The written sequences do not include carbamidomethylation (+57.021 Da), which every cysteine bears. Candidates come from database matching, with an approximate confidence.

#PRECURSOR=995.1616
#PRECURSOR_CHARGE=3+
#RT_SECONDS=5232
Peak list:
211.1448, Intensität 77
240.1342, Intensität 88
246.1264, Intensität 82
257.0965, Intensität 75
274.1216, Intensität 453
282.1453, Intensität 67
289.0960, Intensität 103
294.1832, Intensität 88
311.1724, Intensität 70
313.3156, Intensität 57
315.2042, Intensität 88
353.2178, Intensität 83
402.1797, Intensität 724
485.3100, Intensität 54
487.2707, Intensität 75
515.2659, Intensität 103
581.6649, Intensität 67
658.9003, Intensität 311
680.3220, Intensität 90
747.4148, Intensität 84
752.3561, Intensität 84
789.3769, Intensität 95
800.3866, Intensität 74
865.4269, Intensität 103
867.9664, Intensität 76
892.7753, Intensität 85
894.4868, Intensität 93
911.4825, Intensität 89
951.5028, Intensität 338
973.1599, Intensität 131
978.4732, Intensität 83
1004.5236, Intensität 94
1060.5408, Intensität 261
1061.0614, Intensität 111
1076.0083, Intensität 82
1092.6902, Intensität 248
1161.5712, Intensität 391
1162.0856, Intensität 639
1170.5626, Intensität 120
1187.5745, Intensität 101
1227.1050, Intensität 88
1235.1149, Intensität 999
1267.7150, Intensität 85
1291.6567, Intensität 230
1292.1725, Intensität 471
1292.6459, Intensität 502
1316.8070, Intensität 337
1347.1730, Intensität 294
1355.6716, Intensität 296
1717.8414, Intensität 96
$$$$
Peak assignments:
294.1832  y2 +FK
752.3561  y6
865.4269  y7 +L
1187.5745  y10 +QGH
911.4825  y15^2
1060.5408  y18^2 +LNA
1161.5712  y20^2 +SD
1235.1149  y21^2 +F
1291.6567  y22^2 +I
1355.6716  y23^2 +Q
274.1216  b2 +LC
402.1797  b3 +Q
515.2659  b4 +I
1170.5626  y10-17
1347.1730  y23-17^2
246.1264  a2
487.2707  a4
289.0960  internal CQ
First choice: LCQIFSDLNATYRTIQGHLQSENFK (prob. 0.90)
Source protein: U2 snRNP-associated SURP motif-containing protein (U2SURP, O15042) | Position in protein: 623-647 | Organism: Homo sapiens | Precursor neutral mass: 2982.463 Da | Stretches of unproven order: L1-C2, S6-D7, L8-A10, T11-I15, Q16-H18, Q20-N23, F24-K25

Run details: The origin of the sample is Homo sapiens. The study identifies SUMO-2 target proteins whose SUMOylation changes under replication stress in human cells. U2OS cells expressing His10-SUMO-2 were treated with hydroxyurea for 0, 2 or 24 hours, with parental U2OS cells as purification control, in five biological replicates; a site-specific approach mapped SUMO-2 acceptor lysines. Experimental condition: strain: U2OS; treatment: hydroxyurea; time: 2 h; extract: His10-SUMO-2 conjugate purification (denaturing). Digestion enzyme: trypsin. The fragmentation method was HCD.